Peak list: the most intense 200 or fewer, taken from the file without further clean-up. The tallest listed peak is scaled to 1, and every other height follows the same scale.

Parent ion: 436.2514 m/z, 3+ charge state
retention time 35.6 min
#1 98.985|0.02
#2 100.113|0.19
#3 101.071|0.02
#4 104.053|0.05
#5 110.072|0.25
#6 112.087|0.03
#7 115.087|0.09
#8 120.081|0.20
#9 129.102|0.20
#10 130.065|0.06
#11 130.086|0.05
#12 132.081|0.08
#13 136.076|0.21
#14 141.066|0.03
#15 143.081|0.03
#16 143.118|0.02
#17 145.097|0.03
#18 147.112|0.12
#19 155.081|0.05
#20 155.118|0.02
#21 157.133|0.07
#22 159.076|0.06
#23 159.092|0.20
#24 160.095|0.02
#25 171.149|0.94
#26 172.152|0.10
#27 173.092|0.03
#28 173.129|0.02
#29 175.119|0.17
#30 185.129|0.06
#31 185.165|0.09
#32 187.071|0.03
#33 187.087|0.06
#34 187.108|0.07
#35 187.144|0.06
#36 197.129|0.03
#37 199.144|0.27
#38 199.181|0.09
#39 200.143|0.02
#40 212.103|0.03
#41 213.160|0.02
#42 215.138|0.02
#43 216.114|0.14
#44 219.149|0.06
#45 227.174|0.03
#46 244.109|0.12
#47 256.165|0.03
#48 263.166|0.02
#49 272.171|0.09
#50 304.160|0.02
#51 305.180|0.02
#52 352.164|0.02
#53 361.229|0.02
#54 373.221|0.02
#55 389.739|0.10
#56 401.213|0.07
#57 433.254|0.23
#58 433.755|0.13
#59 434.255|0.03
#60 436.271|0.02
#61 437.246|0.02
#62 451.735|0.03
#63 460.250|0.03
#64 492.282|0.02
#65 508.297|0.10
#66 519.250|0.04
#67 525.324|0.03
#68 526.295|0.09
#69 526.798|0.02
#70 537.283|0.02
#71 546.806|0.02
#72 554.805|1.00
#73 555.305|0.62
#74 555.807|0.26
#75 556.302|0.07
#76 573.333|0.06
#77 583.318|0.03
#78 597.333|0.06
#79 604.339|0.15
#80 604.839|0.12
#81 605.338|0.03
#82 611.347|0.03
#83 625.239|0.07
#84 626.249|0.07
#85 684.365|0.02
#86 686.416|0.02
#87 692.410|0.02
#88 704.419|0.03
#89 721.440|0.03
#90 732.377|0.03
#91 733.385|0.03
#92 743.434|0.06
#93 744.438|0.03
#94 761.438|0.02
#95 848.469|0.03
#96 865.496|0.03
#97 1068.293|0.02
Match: VVGWSGPVPRPR (very high)
Modified residues: none
Monoisotopic mass: 1305.7306 Da
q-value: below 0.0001
Source protein: Host cell factor 1 (HCFC1, P51610)
Residues: 22-33
Species: Homo sapiens
Stretches of unproven order: P7-V8, P9-R10
Interpreted peaks: 175.12 y1, 272.17 y2, 525.32 y4, 263.17 y4++, 721.44 y6, 361.23 y6++, 389.74 y7++, 865.50 y8, 433.25 y8++, 526.30 y9++, 554.81 y10++, 604.34 y11++, 199.14 b2, 256.17 b3, 508.30 y4-NH3, 704.42 y6-NH3, 761.44 y7-NH3, 848.47 y8-NH3, 171.15 a2, 155.08 GP internal, 197.13 PV internal, 216.11 GW-CO internal, 244.11 GW internal, 112.09 R-NH3 immonium, 159.09 W immonium, 160.10 W immonium iso1, 172.15 a2 iso1, 433.76 y8++ iso1, 434.26 y8++ iso2, 526.80 y9++ iso1, 555.31 y10++ iso1, 555.81 y10++ iso2, 604.84 y11++ iso1, 605.34 y11++ iso2

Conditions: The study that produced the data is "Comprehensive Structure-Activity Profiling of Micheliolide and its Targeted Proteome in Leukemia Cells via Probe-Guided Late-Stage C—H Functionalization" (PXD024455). The sample is from Homo sapiens. The sample: strain: M9-ENL1; material: cell lysate; extract: neutravidin pull-down with biotinylated micheliolide probe. Digestion was done with trypsin. Tandem mass spectra were obtained on Q Exactive Plus by means of HCD fragmentation.